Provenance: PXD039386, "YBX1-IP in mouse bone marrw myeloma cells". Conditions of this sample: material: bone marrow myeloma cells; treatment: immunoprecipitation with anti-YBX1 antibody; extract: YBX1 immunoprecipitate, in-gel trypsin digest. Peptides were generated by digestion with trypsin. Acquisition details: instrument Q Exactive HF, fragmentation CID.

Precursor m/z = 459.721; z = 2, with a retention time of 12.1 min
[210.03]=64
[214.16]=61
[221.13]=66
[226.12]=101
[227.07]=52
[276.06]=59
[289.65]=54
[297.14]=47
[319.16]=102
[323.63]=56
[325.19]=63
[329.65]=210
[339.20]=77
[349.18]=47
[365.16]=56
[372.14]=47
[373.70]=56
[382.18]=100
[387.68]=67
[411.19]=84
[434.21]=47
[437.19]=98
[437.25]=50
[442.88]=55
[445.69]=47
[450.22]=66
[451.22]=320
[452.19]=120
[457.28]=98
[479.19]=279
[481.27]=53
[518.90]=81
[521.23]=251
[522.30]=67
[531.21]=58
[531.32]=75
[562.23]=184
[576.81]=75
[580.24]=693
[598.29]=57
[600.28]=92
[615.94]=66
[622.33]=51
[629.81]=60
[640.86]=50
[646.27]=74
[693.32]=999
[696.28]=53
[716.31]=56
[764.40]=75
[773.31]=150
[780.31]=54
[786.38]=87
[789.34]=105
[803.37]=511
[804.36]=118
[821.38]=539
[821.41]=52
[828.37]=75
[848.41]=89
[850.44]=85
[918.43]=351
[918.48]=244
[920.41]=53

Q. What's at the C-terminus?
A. Lysine [K].

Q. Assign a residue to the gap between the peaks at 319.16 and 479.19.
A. Observed 160.03, residue mass 160.03, matched to cysteine (C) with carbamidomethylation.

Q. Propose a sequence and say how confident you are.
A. PQITC[Carbamidomethyl]DGK
Confidence: near certain
Other possibilities: none

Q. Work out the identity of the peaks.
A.
- b2, 226.12
- int(C[Carbamidomethyl]D), 276.06
- y3, 319.16
- b3, 339.20
- y7++, 411.19
- y4, 479.19
- y5-H2O, 562.23
- y5, 580.24
- b5, 600.28
- y6, 693.32
- y7-H2O, 803.37
- y7-NH3, 804.36
- y7, 821.38
- p, 918.43

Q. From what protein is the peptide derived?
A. ATP-dependent RNA helicase DDX1 (Ddx1, Q91VR5), residues 392 to 399.